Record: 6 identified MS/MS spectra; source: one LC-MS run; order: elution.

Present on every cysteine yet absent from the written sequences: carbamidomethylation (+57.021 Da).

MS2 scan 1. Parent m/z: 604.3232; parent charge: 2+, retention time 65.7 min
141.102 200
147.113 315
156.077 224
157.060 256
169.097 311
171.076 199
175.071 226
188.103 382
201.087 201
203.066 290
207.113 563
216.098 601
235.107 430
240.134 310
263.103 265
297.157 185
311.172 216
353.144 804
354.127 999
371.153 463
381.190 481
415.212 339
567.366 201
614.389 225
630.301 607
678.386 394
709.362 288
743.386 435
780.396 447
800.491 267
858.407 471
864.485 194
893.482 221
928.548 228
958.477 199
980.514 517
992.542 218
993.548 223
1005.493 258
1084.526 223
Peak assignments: y1 (147.113) | y6 (678.386) | y8 (864.485) | y10 (992.542) | b2 (216.098) | y6-CH4SO (614.389) | y8-CH4SO (800.491) | y10-CH4SO (928.548) | a2 (188.103) | y10 13C (993.548)
Interpretation: NTGASVLM[+15.9949]VTAK, high, 90%
Mods: oxidation on M8; Precursor error: +3.3 ppm; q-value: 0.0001; Measured neutral mass: 1206.632 Da

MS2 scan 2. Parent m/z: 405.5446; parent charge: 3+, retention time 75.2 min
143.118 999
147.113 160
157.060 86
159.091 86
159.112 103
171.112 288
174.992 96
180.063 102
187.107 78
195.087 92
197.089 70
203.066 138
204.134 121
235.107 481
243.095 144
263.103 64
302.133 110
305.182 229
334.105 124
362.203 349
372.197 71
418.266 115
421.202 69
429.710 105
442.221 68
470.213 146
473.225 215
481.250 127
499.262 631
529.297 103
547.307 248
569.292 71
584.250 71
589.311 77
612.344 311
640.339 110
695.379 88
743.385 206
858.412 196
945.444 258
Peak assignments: y1 (147.113) | y3 (305.182) | y4 (362.203) | y5 (499.262) | y6 (612.344) | y7 (743.385) | y7++ (372.197) | y8 (858.412) | y8++ (429.710) | y9 (945.444) | y9++ (473.225) | b2 (171.112) | y5-H2O (481.250) | a2 (143.118) | internal VS-CO (159.112) | internal VS (187.107) | internal HG (195.087) | internal SD (203.066) | internal VSD (302.133) | internal SDM (334.105)
Interpretation: GLVSDMIHGGTK, very high, 99%
Mods: none; Precursor error: -0.4 ppm; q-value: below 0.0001; Measured neutral mass: 1213.612 Da

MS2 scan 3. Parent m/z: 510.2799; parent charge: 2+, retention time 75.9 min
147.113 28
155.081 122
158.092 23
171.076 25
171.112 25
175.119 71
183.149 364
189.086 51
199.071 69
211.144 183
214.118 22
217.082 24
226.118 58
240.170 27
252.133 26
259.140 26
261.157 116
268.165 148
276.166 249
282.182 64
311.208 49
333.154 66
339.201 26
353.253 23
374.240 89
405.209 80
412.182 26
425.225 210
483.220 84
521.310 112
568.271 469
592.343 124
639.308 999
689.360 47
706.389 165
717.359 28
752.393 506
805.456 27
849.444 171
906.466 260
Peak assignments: y1 (175.119) | y2 (276.166) | y3 (405.209) | y4 (568.271) | y5 (639.308) | y6 (752.393) | y7 (849.444) | y7++ (425.225) | y8 (906.466) | b2 (171.112) | b3 (268.165) | y1-NH3 (158.092) | y2-NH3 (259.140) | a3 (240.170) | internal GP (155.081) | internal PL-CO (183.149) | internal PL (211.144) | internal PLA (282.182) | internal GPLA (339.201)
Interpretation: LGPLAYETR, very high, 99%
Mods: none; Precursor error: +0.5 ppm; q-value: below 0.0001; Measured neutral mass: 1018.545 Da

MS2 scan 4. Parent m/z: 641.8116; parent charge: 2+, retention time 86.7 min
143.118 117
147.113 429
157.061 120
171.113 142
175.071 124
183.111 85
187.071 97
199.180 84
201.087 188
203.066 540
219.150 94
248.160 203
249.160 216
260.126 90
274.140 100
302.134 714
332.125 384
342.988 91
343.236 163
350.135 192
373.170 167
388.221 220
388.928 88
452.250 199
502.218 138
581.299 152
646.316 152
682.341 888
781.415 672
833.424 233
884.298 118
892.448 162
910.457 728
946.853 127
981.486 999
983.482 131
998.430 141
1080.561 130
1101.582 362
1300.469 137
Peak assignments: y1 (147.113) | y2 (248.160) | y4 (452.250) | y5 (581.299) | y6 (682.341) | y7 (781.415) | y8 (910.457) | y9 (981.486) | y10 (1080.561) | b2 (203.066) | b3 (302.134) | b4 (373.170) | b5 (502.218) | y8-H2O (892.448) | a2 (175.071) | a3 (274.140) | internal VA-CO (143.118) | internal VA (171.113) | internal EG (187.071) | internal AE (201.087)
Interpretation: SDVAEVTEGFTK, very high, 99%
Mods: none; Precursor error: -0.2 ppm; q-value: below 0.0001; Measured neutral mass: 1281.609 Da

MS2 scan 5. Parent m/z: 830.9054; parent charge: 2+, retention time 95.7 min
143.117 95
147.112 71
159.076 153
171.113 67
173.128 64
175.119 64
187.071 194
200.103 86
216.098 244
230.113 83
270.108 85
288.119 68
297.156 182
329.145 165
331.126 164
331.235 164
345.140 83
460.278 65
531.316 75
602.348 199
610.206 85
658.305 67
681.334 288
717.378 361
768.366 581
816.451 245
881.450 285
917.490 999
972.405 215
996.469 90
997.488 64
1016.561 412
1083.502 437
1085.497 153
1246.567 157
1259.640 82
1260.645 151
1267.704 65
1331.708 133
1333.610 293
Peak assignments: y1 (147.112) | y3 (331.235) | y4 (460.278) | y5 (531.316) | y6 (602.348) | y7 (717.378) | y8 (816.451) | y9 (917.490) | y10 (1016.561) | y12 (1259.640) | b2 (187.071) | b3 (288.119) | b3-H2O (270.108) | a2 (159.076) | internal TN (216.098) | internal TND (331.126)
Interpretation: DATNDQVTVDAAEAIK, very high, 99%
Mods: none; Precursor error: +0.7 ppm; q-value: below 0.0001; Measured neutral mass: 1659.796 Da

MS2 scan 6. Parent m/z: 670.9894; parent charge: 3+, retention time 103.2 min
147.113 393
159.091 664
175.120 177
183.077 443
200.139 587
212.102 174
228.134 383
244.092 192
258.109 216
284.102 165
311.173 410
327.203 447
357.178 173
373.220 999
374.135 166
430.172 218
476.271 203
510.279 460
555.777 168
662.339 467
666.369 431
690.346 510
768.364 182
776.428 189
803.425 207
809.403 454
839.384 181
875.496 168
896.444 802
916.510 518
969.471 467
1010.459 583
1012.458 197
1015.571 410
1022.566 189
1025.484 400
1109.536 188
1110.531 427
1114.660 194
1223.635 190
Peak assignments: y1 (147.113) | y4 (476.271) | y6 (662.339) | y7 (809.403) | y8 (896.444) | y9 (1025.484)
Interpretation: TTVAIEGGGAEESFDATIDK, high, 90%
Mods: none; Precursor error: +1.7 ppm; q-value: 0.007; Measured neutral mass: 2009.946 Da

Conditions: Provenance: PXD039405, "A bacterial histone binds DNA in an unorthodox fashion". Digestion enzyme: trypsin. The technique used to fragment the peptides was HCD.